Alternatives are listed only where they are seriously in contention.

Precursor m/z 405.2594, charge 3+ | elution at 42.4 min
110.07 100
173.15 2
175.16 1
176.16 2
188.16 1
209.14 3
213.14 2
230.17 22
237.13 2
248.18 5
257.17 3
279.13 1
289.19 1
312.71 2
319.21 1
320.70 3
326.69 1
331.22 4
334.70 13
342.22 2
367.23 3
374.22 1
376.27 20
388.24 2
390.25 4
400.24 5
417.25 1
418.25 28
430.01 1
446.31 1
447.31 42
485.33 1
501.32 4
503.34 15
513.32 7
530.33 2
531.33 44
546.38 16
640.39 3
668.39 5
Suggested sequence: [TMT6plex]-TSLHVAK[TMT6plex] (confidence 99%)
PTMs: a TMT 6/10/11-plex tag on the N-terminus and a TMT 6/10/11-plex tag on K7
Formula: C49[13C]8H98N12[15N]2O14
Calculated monoisotopic mass: 1212.7596 Da
Mass error: -2.7 ppm
Intensity explained: 89%
Bonds covered: 6 of 6
Measured neutral mass: 1212.756 Da
Order not shown by the fragments: none
Assignments: 110.07 is imm. H | 209.14 is HV-CO internal | 230.17 is cleaved tag | 237.13 is HV internal | 331.22 is b1+ | 334.70 is b4++ | 342.22 is y4++ | 376.27 is y1+ | 390.25 is a2+ | 400.24 is b2-H2O+ | 418.25 is b2+ | 447.31 is y2+ | 503.34 is a3+ | 513.32 is b3-H2O+ | 531.33 is b3+ | 546.38 is y3+ | 640.39 is a4+ | 668.39 is b4+

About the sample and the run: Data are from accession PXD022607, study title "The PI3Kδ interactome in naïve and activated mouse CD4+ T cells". Species of origin: Mus musculus. Recorded for this sample: material: CD4+ T cell blasts; extract: streptavidin affinity purification; mixed: p110δ-AviTag vs control pull-down, unstimulated vs TCR-stimulated. Protease: trypsin. Instrument: Q Exactive Plus, HCD.